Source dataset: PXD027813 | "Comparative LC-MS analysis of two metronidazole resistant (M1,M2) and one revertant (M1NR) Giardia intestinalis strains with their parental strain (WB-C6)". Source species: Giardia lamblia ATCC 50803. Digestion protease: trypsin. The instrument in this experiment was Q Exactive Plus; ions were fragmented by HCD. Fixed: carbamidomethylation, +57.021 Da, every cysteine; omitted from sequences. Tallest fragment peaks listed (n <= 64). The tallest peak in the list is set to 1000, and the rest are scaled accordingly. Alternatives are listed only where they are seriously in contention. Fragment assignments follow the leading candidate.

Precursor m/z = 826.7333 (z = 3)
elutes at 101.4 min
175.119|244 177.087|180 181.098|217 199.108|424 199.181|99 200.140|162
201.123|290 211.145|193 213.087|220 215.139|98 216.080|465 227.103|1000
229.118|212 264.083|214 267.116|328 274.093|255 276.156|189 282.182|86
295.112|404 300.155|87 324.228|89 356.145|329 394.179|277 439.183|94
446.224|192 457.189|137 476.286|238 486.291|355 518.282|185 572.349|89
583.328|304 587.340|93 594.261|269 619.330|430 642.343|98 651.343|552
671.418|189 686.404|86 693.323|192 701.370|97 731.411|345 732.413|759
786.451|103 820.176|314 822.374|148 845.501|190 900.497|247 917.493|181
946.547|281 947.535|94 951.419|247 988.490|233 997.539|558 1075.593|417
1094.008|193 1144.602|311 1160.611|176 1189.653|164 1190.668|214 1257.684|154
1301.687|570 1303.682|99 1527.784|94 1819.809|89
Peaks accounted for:
267.116 → a2
276.156 → y2
295.112 → b2
300.155 → internal VAE
356.145 → internal EEP
394.179 → b3
518.282 → y4
594.261 → b5
619.330 → y5
642.343 → y11-H2O^2
651.343 → y11^2
693.323 → b6
732.413 → y6
822.374 → b7
845.501 → y7
946.547 → y8
951.419 → b8
1075.593 → y9
1301.687 → y11
1527.784 → y13
Interpretation: MYVAEVEEPEPEETILTEIEK
Assignment confidence: 99%
PTMs: none; Intensity explained: 38%; Bond coverage: 14 of 20; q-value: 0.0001; Measured neutral mass: 2477.178 Da; Residues whose order the peaks leave open: M1-Y2, A4-E5, P9-E10, P11-E12, E18-I19, E20-K21